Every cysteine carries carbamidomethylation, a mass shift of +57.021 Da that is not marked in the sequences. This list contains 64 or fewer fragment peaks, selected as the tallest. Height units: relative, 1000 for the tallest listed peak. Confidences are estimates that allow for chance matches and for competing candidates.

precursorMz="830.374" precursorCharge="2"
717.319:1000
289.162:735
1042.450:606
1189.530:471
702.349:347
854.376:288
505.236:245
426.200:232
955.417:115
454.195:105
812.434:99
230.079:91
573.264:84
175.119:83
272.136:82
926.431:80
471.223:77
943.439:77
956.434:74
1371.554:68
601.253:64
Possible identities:
- GADNLFSTHPDTDNR [confident]
Modifications: none | Elemental formula: C68H102N22O27 | Monoisotopic mass: 1658.7285 Da | Explained intensity: 82% | From protein: Protease HtpX homolog (htpX, Q57B74) | Residues: 257-271 | Residues whose order the peaks leave open: G1-L5, P10-D11, T12-D13
Fragment assignments:
mz,ion
175.12,y1
230.08,int DN
272.14,y2-NH3
289.16,y2
454.20,b5-NH3
471.22,b5
505.24,y4
601.25,b6-NH3
717.32,y6
854.38,y7
943.44,b9
955.42,y8
1042.45,y9
1189.53,y10
1371.55,b13

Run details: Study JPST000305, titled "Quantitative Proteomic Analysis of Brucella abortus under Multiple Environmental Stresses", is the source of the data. The analysed material came from Brucella abortus. Sample conditions: strain: 104-M; material: cells. Proteins were digested with trypsin. The instrument in this experiment was Q Exactive.